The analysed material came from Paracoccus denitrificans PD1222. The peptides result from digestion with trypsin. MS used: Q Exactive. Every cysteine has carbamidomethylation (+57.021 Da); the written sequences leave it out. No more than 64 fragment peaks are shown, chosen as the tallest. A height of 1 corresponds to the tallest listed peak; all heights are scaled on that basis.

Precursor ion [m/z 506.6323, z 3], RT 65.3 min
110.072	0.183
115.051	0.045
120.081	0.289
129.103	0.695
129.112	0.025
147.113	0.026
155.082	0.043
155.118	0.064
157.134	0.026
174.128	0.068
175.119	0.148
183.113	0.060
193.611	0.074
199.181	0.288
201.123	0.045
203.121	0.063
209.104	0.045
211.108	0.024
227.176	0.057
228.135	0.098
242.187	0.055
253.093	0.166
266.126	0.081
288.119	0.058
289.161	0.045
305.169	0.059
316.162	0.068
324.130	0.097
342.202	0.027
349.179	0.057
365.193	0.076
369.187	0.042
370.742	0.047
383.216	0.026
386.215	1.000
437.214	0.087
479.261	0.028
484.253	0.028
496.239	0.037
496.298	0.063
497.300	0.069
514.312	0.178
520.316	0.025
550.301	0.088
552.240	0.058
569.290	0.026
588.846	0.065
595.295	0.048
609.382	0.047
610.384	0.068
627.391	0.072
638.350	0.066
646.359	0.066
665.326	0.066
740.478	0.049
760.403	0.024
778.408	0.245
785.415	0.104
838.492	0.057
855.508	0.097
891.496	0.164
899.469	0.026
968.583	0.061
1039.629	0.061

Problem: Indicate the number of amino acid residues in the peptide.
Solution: The peptide has 14 residues.

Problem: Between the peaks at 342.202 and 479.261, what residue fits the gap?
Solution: The step is 137.059; histidine (H) has residue mass 137.059 and matches it.

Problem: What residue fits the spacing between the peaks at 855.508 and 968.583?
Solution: That is a gap of 113.075, so it matches leucine or isoleucine (L/I) (residue mass 113.084).

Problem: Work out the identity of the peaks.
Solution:
* 175.119 = y(1)
* 289.161 = y(3)
* 386.215 = y(4)
* 193.611 = y(4)^2
* 514.312 = y(5)
* 627.391 = y(6)
* 740.478 = y(7)
* 370.742 = y(7)^2
* 855.508 = y(8)
* 968.583 = y(9)
* 1039.629 = y(10)
* 520.316 = y(10)^2
* 588.846 = y(11)^2
* 646.359 = y(12)^2
* 227.176 = b(2)
* 342.202 = b(3)
* 479.261 = b(4)
* 550.301 = b(5)
* 778.408 = b(7)
* 891.496 = b(8)
* 369.187 = y(4)-NH3
* 760.403 = b(7)-H2O
* 199.181 = a(2)
* 115.051 = GG internal
* 155.082 = PG internal
* 209.104 = HA internal
* 242.187 = LK internal
* 253.093 = DH internal
* 324.130 = DHA internal
* 437.214 = IDHA internal
* 110.072 = Imm-H
* 129.112 = Imm-R

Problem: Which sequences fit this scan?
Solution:
* LIDHALDLLKPGGR 0.99

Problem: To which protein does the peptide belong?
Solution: Fmu (Sun) domain protein (Pden_2720, A1B5L0), residues 446 to 459.

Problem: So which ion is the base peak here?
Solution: At m/z 386.215: y(4), corresponding to the last 4 residues (PGGR), charge 1+.

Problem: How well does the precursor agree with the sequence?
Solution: Error in ppm: +1.7 (calculated m/z 506.6315).